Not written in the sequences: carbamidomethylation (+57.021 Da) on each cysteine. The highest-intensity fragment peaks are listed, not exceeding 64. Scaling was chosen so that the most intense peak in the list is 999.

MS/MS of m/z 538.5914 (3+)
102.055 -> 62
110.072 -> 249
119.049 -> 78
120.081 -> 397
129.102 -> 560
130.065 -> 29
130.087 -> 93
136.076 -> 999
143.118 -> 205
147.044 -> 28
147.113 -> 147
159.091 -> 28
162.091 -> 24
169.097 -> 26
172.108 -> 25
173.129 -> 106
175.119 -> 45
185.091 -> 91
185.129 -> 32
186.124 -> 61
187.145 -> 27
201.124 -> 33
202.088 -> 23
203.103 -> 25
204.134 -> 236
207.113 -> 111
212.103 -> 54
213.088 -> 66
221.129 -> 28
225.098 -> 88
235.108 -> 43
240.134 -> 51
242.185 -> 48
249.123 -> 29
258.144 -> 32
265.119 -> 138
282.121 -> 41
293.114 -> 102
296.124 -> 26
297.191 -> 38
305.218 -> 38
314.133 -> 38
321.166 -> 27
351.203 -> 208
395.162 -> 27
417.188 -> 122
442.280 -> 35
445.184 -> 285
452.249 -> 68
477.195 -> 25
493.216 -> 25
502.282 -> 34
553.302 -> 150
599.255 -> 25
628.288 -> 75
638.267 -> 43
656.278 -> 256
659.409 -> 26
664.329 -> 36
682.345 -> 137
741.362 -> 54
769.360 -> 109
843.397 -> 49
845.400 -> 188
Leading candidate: HSGYPGGIYETTFGK
Certainty: secure, 99%
Error: +0.1 ppm; Share of listed intensity explained: 78%; Cleavages seen: 12 of 14; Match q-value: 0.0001; Stretches of unproven order: H1-S2, P5-G6
Marked peaks:
102.055 -> 62 "imm. E"
110.072 -> 249 "imm. H"
119.049 -> 78 "unknown"
120.081 -> 397 "imm. F"
129.102 -> 560 "y1-H2O"
130.065 -> 29 "unknown"
130.087 -> 93 "y1-NH3"
136.076 -> 999 "imm. Y"
143.118 -> 205 "unknown"
147.044 -> 28 "unknown"
147.113 -> 147 "y1"
159.091 -> 28 "unknown"
162.091 -> 24 "unknown"
169.097 -> 26 "unknown"
172.108 -> 25 "unknown"
173.129 -> 106 "unknown"
175.119 -> 45 "unknown"
185.091 -> 91 "int TT-H2O"
185.129 -> 32 "unknown"
186.124 -> 61 "y2-H2O"
187.145 -> 27 "unknown"
201.124 -> 33 "unknown"
202.088 -> 23 "unknown"
203.103 -> 25 "int TT"
204.134 -> 236 "y2"
207.113 -> 111 "unknown"
212.103 -> 54 "int PGG"
213.088 -> 66 "unknown"
221.129 -> 28 "int TF-CO"
225.098 -> 88 "b2"
235.108 -> 43 "unknown"
240.134 -> 51 "unknown"
242.185 -> 48 "unknown"
249.123 -> 29 "int TF"
258.144 -> 32 "unknown"
265.119 -> 138 "int YE-CO"
282.121 -> 41 "b3"
293.114 -> 102 "int YE"
296.124 -> 26 "unknown"
297.191 -> 38 "unknown"
305.218 -> 38 "unknown"
314.133 -> 38 "unknown"
321.166 -> 27 "unknown"
351.203 -> 208 "y3"
395.162 -> 27 "unknown"
417.188 -> 122 "a4"
442.280 -> 35 "unknown"
445.184 -> 285 "b4"
452.249 -> 68 "y4"
477.195 -> 25 "unknown"
493.216 -> 25 "unknown"
502.282 -> 34 "unknown"
553.302 -> 150 "y5"
599.255 -> 25 "b6"
628.288 -> 75 "a7"
638.267 -> 43 "b7-H2O"
656.278 -> 256 "b7"
659.409 -> 26 "unknown"
664.329 -> 36 "y6-H2O"
682.345 -> 137 "y6"
741.362 -> 54 "a8"
769.360 -> 109 "b8"
843.397 -> 49 "unknown"
845.400 -> 188 "y7"

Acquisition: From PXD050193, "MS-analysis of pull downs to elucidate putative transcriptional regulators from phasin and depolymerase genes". This sample is of Cupriavidus necator H16 origin. Conditions of this sample: strain: Re2058/pCB113 (derived from H16); material: promoter pull-down eluate from crude protein extract; medium: mineral salts medium with canola oil and urea; treatment: promoter DNA pull-down. Cleavage enzyme: trypsin. Measurements were performed with Q Exactive HF as the instrument. Multiply charged fragments may be listed at their singly charged m/z, since the data were charge-deconvoluted.